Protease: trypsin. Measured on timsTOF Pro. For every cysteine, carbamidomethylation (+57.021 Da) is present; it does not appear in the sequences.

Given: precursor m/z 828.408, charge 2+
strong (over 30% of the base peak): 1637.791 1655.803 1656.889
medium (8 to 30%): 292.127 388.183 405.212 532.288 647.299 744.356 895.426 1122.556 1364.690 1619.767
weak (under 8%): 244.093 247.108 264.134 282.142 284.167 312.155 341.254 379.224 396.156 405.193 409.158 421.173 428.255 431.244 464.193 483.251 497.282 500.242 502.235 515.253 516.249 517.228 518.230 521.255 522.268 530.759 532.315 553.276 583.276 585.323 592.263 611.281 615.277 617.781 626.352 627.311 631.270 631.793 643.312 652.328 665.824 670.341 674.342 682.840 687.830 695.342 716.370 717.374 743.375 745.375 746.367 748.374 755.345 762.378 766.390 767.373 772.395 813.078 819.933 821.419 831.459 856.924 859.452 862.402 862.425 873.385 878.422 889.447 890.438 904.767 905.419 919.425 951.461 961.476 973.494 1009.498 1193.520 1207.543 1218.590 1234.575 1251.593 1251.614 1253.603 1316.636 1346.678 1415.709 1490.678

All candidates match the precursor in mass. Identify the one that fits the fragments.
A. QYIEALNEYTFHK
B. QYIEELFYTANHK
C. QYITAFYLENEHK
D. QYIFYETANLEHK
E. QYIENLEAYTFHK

QYIENLEAYTFHK, option E.

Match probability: 0.99
Matched peaks: 264.134 -> a2; 284.167 -> y2; 292.127 -> b2; 388.183 -> b3-NH3; 405.212 -> b3; 431.244 -> y3; 515.253 -> y4-NH3; 516.249 -> b4-H2O; 517.228 -> b4-NH3; 532.288 -> y4; 553.276 -> y9-NH3(2+); 617.781 -> y10-NH3(2+); 631.270 -> b5-NH3; 674.342 -> y11-NH3(2+); 682.840 -> y11(2+); 695.342 -> y5; 743.375 -> b6-H2O; 744.356 -> b6-NH3; 748.374 -> y6-H2O; 755.345 -> b12(2+); 766.390 -> y6; 862.425 -> a7; 873.385 -> b7-NH3; 878.422 -> y7-NH3; 890.438 -> b7; 895.426 -> y7; 961.476 -> b8; 1122.556 -> y9; 1207.543 -> b10-H2O; 1234.575 -> y10-NH3; 1251.593 -> y10; 1346.678 -> y11-H2O; 1364.690 -> y11; 1655.803 -> prec
Another precursor seems to contribute: LKVDEVNLVSSYYK/2 at m/z 828.95, with 341.254 -> b3; 585.323 -> b5; 647.299 -> y5; 746.367 -> y6; 859.452 -> y7; 973.494 -> y8; 1316.636 -> y11; 1415.709 -> y12